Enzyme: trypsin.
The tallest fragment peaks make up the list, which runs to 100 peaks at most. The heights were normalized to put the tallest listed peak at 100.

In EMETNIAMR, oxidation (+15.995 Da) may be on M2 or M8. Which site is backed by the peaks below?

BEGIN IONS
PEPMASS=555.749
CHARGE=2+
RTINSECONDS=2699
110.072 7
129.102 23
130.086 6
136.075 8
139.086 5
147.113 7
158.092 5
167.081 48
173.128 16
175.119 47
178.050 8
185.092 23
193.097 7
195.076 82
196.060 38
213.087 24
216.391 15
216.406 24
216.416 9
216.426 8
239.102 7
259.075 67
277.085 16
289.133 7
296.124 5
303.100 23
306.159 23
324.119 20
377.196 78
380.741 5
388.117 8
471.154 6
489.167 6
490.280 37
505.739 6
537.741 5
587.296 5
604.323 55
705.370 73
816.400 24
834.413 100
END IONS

site: M2 | peptide: EM[Oxidation]ETNIAMR. The site that agrees with y3 at 377.196, y6 at 705.370 and y7 at 834.413 is M2 and not M8.

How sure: 0.99
Peak assignments: {"175.119": "y1 +R", "306.159": "y2 +M", "377.196": "y3 +A", "490.280": "y4 +I", "604.323": "y5 +N", "705.370": "y6 +T", "834.413": "y7 +E", "277.085": "b2 +EM[Oxidation]", "158.092": "y1-NH3", "289.133": "y2-NH3", "587.296": "y5-NH3", "816.400": "y7-H2O", "213.087": "b2-CH4SO", "259.075": "b2-H2O", "388.117": "b3-H2O", "489.167": "b4-H2O"}